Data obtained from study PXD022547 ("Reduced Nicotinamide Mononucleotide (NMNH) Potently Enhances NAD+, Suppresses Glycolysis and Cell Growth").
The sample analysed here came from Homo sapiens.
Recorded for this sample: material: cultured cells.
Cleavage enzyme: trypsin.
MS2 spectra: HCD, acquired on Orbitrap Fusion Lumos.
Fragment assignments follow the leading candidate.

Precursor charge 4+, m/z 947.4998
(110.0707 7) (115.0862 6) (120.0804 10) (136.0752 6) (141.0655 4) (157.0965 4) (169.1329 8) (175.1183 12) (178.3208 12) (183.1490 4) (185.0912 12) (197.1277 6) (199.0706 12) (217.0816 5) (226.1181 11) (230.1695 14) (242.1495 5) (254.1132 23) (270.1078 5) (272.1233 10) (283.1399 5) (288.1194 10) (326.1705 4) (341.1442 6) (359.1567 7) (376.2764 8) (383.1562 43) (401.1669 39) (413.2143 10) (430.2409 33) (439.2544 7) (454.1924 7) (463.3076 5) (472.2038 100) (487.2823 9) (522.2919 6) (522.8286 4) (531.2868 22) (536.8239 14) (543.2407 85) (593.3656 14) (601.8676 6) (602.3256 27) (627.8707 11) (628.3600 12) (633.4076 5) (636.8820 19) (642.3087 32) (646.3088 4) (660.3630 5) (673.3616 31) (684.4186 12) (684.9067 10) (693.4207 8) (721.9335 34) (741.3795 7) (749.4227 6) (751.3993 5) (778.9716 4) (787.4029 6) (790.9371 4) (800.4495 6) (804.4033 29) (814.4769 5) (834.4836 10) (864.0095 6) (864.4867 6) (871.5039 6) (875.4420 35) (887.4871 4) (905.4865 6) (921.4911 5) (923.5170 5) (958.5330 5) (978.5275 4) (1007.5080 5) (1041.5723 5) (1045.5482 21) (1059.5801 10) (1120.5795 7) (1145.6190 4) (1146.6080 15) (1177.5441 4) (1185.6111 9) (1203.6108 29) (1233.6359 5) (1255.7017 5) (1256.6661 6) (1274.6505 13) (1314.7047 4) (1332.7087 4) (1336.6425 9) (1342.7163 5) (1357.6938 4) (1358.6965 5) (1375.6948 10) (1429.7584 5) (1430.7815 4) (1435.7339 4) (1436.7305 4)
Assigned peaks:
472.20  b5
543.24  b6
383.16  b4-H2O
401.17  b4
875.44  y9
430.24  y4
642.31  b7
673.36  y7
1203.61  y13
804.40  y8
602.33  y6
254.11  b3-H2O
531.29  y5
1045.55  y11
1146.61  y12
230.17  cleaved tag
1274.65  y14
199.07  SE-H2O internal
175.12  y1
185.09  b2
288.12  ASE internal
272.12  b3
413.21  y4-NH3
1375.69  y15
1185.61  y13-H2O
169.13  PV-CO internal
359.16  ASEA internal
439.25  PVLE internal
741.38  b8
454.19  b5-H2O
871.50  PSLK[TMT6plex]TD internal
197.13  PV internal
1358.70  y15-H2O 13C
217.08  SE internal
270.11  ASE-H2O internal
242.15  AAV internal
157.10  a2
1357.69  y15-H2O
Sequence: [Acetyl]-AASEAAVVSSPSLK[TMT6plex]TDTSPVLETAGTVAAMAATPSAR (99%)
PTMs: acetylation on the N-terminus and a TMT 6/10/11-plex tag on K14
Precursor mass error: +3.7 ppm
Share of listed intensity explained: 63%
Bonds covered: 19 of 36
Protein match: Pseudouridylate synthase TRUB1 (TRUB1, Q8WWH5)
Stretches of unproven order: A1-A2, S9-E22, V27-A28, P34-A36